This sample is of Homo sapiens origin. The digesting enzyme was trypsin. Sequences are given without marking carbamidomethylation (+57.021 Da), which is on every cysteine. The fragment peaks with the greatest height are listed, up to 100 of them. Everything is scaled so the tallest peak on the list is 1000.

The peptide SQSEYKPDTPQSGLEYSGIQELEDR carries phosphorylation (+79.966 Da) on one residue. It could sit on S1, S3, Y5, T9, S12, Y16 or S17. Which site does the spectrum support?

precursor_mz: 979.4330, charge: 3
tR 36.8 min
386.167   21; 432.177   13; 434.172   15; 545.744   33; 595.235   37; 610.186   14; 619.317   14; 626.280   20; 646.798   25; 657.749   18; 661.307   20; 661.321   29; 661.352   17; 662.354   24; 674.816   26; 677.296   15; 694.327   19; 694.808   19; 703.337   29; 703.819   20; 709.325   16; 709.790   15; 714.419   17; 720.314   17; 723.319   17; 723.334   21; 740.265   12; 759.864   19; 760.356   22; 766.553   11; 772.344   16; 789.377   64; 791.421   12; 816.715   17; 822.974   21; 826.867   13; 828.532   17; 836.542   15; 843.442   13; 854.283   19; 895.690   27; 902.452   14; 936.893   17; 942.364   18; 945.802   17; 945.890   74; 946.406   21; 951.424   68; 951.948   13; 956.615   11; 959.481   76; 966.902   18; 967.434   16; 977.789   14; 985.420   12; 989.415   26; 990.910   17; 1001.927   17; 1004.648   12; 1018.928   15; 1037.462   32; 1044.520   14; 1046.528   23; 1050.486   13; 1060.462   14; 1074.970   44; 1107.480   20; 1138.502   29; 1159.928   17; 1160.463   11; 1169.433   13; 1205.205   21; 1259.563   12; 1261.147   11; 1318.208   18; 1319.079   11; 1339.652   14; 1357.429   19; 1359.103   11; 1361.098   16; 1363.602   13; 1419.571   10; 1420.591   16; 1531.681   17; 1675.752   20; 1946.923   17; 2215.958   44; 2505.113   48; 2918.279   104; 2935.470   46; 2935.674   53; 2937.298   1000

The fragment evidence, b16^2 at 945.890 and y9 at 1046.528, agrees with Y16 but not with S17. Looking at b12^2 at 674.816, b14^2 at 759.864 and y12 at 1531.681, the match is with Y16, not with S12. The ion evidence from b12^2 at 674.816, b14^2 at 759.864 and y14 at 1675.752 matches a modified Y16 and not a modification on T9. SQSEYKPDTPQSGLEY(+79.97)SGIQELEDR, modified at Y16.

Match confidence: 99%
Ion assignments:
ion	m/z
y8	959.481
b16^2	945.890
y6	789.377
y21	2505.113
b5	595.235
y5	661.321
b20^2	1138.502
b17^2	989.415
b12^2	674.816
y9	1046.528
b6	723.334
y14	1675.752
internal PDTPQS	626.280
y19^2	1107.480
b13-NH3^2	694.808
b13-H2O^2	694.327
b14^2	759.864
b16-H2O^2	936.893
y12	1531.681
y6-NH3	772.344
y23^2	1361.098
y11^2	709.790
y7	902.452
b4	432.177
b22^2	1259.563